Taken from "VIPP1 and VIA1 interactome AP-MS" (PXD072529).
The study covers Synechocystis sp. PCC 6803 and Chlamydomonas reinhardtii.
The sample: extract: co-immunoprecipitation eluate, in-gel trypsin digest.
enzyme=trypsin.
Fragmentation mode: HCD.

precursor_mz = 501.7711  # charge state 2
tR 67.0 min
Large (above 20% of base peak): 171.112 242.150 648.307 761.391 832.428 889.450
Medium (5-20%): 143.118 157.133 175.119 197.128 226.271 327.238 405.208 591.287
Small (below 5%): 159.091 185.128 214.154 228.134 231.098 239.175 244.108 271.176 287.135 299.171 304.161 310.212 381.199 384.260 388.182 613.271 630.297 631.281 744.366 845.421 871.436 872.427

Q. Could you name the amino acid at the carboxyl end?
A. Arginine, symbol R.

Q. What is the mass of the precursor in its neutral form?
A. (m/z − 1.00728) × 2 = 1001.528 Da.

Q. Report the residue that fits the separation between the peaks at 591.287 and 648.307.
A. The step is 57.020; glycine (G) has residue mass 57.021 and matches it.

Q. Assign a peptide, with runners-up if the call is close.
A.
  LGALGWTER [99%]

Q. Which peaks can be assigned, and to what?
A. 175.119 is y1, 304.161 is y2, 405.208 is y3, 591.287 is y4, 648.307 is y5, 761.391 is y6, 381.199 is y6^2+, 832.428 is y7, 889.450 is y8, 171.112 is b2, 242.150 is b3, 287.135 is y2-NH3, 388.182 is y3-NH3, 630.297 is y5-H2O, 631.281 is y5-NH3, 744.366 is y6-NH3, 871.436 is y8-H2O, 872.427 is y8-NH3, 143.118 is a2, 214.154 is a3, 157.133 is int(AL-CO), 185.128 is int(AL), 231.098 is int(TE), 244.108 is int(GW), 299.171 is int(GALG), 159.091 is Imm-W

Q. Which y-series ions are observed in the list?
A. y1, y2, y3, y4, y5, y6, y7 and y8.

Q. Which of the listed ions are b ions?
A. b2 and b3.